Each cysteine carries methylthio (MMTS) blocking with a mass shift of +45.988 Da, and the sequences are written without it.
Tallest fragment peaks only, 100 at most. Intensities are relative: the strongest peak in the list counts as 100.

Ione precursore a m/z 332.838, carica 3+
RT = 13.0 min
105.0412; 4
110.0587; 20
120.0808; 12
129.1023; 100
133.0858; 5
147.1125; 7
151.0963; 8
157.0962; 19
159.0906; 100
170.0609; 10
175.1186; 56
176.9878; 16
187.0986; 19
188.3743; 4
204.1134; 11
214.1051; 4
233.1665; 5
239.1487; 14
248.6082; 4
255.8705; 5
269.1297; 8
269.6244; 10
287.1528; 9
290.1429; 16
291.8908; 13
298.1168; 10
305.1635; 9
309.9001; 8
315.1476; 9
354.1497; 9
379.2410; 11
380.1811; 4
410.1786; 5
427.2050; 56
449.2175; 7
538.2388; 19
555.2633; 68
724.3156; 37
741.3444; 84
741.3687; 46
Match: VGVWQHDR (confidence 99%)
Formula: C44H65N15O12; Monoisotopic mass: 995.4937 Da; Matched intensity: 68%; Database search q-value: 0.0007; Specificity: one end was not made by the enzyme; Order not shown by the fragments: none
Ions assigned: 175.1186 is y1, 290.1429 is y2, 427.2050 is y3, 214.1051 is y3^2+, 555.2633 is y4, 741.3444 is y5, 449.2175 is y7^2+, 157.0962 is b2, 410.1786 is y3-NH3, 538.2388 is y4-NH3, 269.1297 is y4-H2O^2+, 269.6244 is y4-NH3^2+, 724.3156 is y5-NH3, 129.1023 is a2, 159.0906 is imm(W)

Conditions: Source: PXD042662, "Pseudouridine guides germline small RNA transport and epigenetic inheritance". Source species: Arabidopsis thaliana. Recorded for this sample: extract: anti-GFP immunoprecipitation. Protease for the digest: trypsin. Instrument of acquisition: Orbitrap Exploris 480.